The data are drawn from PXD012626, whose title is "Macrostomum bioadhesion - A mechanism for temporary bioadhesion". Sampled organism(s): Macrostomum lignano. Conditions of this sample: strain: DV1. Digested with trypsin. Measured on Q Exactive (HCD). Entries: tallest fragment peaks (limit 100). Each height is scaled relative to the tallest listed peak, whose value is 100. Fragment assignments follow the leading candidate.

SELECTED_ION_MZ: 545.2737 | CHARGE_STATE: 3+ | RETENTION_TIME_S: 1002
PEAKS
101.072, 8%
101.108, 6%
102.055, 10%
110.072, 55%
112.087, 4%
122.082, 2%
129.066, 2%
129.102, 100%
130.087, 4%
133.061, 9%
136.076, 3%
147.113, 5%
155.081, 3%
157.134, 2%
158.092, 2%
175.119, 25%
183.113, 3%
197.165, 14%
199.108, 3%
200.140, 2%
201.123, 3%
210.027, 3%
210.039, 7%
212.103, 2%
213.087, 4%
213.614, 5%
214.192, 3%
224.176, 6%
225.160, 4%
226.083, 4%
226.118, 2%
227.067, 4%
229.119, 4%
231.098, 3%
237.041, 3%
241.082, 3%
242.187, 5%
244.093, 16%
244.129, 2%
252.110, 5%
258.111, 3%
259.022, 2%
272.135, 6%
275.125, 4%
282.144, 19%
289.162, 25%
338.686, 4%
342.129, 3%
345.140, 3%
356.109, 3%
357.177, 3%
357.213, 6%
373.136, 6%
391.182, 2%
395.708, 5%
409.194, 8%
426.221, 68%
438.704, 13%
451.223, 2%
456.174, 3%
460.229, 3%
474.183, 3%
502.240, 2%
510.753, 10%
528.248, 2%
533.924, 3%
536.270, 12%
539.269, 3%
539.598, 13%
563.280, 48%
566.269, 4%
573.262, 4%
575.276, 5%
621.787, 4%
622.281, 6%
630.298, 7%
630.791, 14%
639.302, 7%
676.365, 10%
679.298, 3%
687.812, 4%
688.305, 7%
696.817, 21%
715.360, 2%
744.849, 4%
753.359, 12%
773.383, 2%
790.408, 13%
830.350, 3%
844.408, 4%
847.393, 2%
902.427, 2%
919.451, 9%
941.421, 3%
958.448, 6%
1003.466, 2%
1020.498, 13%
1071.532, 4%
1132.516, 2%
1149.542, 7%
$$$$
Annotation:
175.119	y_1
289.162	y_2
426.221	y_3
213.614	y_3^2
563.280	y_4
282.144	y_4^2
676.365	y_5
338.686	y_5^2
790.408	y_6
395.708	y_6^2
919.451	y_7
460.229	y_7^2
1020.498	y_8
510.753	y_8^2
1149.542	y_9
575.276	y_9^2
639.302	y_10^2
696.817	y_11^2
753.359	y_12^2
242.187	b_2
357.213	b_3
715.360	b_6
844.408	b_7
958.448	b_8
1071.532	b_9
536.270	b_9^2
158.092	y_1-17
272.135	y_2-17
409.194	y_3-17
773.383	y_6-17
902.427	y_7-17
451.223	y_7-18^2
1003.466	y_8-17
502.240	y_8-17^2
1132.516	y_9-17
566.269	y_9-18^2
630.298	y_10-18^2
630.791	y_10-17^2
687.812	y_11-18^2
688.305	y_11-17^2
744.849	y_12-17^2
224.176	b_2-18
225.160	b_2-17
941.421	b_8-17
101.108	a_1
214.192	a_2
539.269	p-18^3
539.598	p-17^3
201.123	internal-LD-28
213.087	internal-ET-18
229.119	internal-LD
231.098	internal-ET
244.093	internal-DQ
252.110	internal-HN
258.111	internal-QE
275.125	internal-HH
345.140	internal-TEN
357.177	internal-LDQ
373.136	internal-DQE
474.183	internal-DQET
101.072	imm(Q)
102.055	imm(E)
110.072	imm(H)
112.087	imm(R-17)
Sequence: KLDQETENLHHNR
Confidence: 99%
Mods: none | Chemical formula: C67H108N24O24 | Calculated monoisotopic mass: 1632.7968 Da | Precursor mass error: +1.5 ppm | Intensity explained: 71% | Bond coverage: 12 of 12 | Measured neutral mass: 1632.799 Da